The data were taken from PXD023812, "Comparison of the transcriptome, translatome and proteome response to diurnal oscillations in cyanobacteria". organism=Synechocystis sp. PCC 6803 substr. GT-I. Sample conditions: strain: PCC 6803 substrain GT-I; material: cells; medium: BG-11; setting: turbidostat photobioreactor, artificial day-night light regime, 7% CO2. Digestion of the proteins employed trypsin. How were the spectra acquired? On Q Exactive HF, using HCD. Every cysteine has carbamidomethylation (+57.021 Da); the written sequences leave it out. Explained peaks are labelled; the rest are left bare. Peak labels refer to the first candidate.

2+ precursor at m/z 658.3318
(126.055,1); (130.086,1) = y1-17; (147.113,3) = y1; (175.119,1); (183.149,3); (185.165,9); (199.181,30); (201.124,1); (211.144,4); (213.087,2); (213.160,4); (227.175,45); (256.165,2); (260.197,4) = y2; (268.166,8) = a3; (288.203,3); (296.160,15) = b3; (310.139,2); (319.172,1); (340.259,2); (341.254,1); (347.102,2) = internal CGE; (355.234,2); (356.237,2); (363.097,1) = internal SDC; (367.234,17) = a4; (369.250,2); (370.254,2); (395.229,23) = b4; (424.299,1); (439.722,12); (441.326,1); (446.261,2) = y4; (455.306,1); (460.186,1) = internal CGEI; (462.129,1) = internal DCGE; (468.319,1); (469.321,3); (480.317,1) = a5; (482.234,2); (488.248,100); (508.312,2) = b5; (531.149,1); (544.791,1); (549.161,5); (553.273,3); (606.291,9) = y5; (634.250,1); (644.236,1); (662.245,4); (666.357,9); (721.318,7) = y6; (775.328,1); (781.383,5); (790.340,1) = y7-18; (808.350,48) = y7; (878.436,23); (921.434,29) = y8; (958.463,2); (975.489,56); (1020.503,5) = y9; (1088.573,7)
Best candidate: (pyro)-QAIVISDCGEIK
Confidence in the match: confident, 99%
Runners-up: none found
Molecular formula: C56H94N14O20S
Error: +0.1 ppm
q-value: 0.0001
Probably mixed in: LIIPPDLAYGSR (2+, m/z 657.87): 175.119 is y1; 227.175 is b2; 319.172 is y3; 340.259 is b3; 482.234 is y4; 553.273 is y5; 666.357 is y6; 781.383 is y7; 878.436 is y8; 975.489 is y9; 1088.573 is y10